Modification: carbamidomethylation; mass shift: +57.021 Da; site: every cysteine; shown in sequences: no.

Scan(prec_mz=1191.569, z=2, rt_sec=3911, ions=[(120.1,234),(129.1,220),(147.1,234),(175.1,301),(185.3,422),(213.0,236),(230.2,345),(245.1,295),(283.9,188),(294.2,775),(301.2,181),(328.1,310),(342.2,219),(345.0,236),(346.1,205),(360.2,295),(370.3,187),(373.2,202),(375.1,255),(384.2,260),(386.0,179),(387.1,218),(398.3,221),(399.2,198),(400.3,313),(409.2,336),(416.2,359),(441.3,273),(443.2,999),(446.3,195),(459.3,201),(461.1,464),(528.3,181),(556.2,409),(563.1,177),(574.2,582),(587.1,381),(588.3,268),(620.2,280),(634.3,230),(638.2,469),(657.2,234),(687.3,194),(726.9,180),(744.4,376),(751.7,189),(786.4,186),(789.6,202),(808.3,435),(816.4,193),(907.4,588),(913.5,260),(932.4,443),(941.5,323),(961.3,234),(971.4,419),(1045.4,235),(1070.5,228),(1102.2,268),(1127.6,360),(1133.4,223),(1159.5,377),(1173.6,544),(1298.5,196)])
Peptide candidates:
#1 DPFTLTEHDNKLYGLGTADM(ox)K (confident)
Mods: oxidation on M20; Backbone bonds with an ion: 13 of 20; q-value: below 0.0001; Neutral mass: 2381.123 Da
What each peak is: y1+ (147.1) | y2+ (294.2) | y3+ (409.2) | y6+ (638.2) | y8+ (808.3) | y9+ (971.4) | b2+ (213.0) | b3+ (360.2) | b4+ (461.1) | b5+ (574.2) | b8+ (941.5) | b11+ (1298.5) | b14++ (816.4) | y1-H2O+ (129.1) | y5-H2O+ (563.1) | y6-H2O+ (620.2) | b3-H2O+ (342.2) | b4-H2O+ (443.2) | b5-H2O+ (556.2) | b6-H2O+ (657.2) | b7-H2O+ (786.4) | a8+ (913.5) | immonium F (120.1)

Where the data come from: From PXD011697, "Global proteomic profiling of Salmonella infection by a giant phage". The biological source of the sample is Salmonella phage SPN3US. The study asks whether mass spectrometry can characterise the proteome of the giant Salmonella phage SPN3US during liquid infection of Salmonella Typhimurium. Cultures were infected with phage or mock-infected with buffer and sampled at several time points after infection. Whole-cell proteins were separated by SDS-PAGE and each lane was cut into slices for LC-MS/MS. Sample details: material: cells; medium: M9CA medium with glucose. Protein cleavage by trypsin. Instrument = Orbitrap Fusion Lumos. Low-resolution MS/MS; allow 0.5 m/z on fragment masses.